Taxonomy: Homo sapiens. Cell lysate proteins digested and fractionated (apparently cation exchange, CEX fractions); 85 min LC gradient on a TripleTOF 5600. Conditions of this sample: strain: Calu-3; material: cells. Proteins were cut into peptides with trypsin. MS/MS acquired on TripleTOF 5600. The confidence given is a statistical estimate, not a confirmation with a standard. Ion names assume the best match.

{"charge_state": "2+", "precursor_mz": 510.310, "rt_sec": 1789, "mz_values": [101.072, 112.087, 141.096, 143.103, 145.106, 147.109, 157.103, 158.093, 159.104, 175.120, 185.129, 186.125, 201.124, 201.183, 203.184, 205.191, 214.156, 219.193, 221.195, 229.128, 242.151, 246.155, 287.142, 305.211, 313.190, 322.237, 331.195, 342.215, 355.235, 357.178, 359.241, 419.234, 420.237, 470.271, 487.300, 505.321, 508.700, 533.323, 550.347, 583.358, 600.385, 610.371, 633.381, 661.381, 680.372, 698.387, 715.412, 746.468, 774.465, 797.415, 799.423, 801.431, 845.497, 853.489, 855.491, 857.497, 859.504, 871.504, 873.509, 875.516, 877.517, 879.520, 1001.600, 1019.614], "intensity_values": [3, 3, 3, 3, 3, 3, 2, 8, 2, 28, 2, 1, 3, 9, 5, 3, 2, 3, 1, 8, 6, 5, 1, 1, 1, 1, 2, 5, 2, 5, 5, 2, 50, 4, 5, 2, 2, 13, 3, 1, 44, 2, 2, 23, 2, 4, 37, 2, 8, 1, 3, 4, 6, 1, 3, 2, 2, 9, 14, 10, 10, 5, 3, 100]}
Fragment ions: 112.09 -> imm R-NH3; 158.09 -> y1-NH3; 175.12 -> y1; 185.13 -> int. AI; 229.13 -> y2-NH3; 242.15 -> int. IGA; 246.16 -> y2; 305.21 -> whole tag; 342.22 -> y3-NH3; 355.24 -> int. IGAI; 359.24 -> y3; 420.24 -> b1; 470.27 -> y5-NH3; 487.30 -> y5; 505.32 -> a2; 533.32 -> b2; 583.36 -> y6-NH3; 600.39 -> y6; 661.38 -> b4; 746.47 -> a5; 774.47 -> b5; 845.50 -> b6; 1019.61 -> parent
Candidate peptides:
#1 (+304.21)-DIGAIAR [uncertain, 50%]
#2 (+304.21)-DLGALAR [uncertain, 50%]
The I/L forms fit the peaks equally well.
Precursor neutral mass: 1018.605 Da